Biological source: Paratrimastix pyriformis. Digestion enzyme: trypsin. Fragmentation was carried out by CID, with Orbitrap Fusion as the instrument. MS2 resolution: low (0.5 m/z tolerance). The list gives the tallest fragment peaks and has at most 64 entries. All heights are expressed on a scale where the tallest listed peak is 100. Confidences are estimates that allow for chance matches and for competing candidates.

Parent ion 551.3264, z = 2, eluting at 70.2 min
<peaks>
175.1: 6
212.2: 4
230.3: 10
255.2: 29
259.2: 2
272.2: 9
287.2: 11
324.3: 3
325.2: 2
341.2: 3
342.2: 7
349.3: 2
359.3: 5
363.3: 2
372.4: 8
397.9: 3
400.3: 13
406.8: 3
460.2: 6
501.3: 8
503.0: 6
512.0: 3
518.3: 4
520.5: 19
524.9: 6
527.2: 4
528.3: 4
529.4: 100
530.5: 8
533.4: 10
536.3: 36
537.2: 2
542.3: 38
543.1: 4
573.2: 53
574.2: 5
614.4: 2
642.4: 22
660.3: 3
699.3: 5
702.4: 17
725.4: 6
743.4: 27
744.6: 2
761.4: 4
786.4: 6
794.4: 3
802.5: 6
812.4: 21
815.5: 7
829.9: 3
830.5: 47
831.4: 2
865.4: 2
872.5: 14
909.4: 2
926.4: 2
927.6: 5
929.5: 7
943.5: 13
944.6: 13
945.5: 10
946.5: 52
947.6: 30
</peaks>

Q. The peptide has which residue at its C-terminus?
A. Arginine, written R.

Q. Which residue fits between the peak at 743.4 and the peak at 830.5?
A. The residue matching the gap of 87.1 is serine (S), residue mass 87.0.

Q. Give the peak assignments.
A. 175.1 (y1) | 255.2 (y2-NH3) | 259.2 (a1) | 272.2 (y2) | 287.2 (b1) | 341.2 (y3-H2O) | 342.2 (y3-NH3) | 359.3 (y3) | 372.4 (a2) | 400.3 (b2) | 460.2 (y4) | 501.3 (a3) | 529.4 (b3) | 530.5 (b3 iso1) | 542.3 (parent-H2O^2) | 573.2 (y5) | 574.2 (y5 iso1) | 614.4 (a4) | 642.4 (b4) | 702.4 (y6) | 725.4 (b5-H2O) | 743.4 (b5) | 802.5 (a6) | 812.4 (b6-H2O) | 815.5 (y7) | 830.5 (b6) | 831.4 (b6 iso1) | 909.4 (b7-H2O) | 927.6 (b7)

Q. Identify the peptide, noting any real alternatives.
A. [TMT6plex]-GIELTSPR, probability 99%

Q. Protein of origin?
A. HECT E3 ubiquitin ligase (PAPYR_11101, A0ABQ8U8Q8), residues 2869 to 2876.

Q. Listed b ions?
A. b1, b2, b3, b4, b5, b6 and b7.

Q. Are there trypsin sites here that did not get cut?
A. None were missed.

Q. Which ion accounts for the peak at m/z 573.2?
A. m/z 573.2, ion y5, the last 5 residues (LTSPR), charge 1+.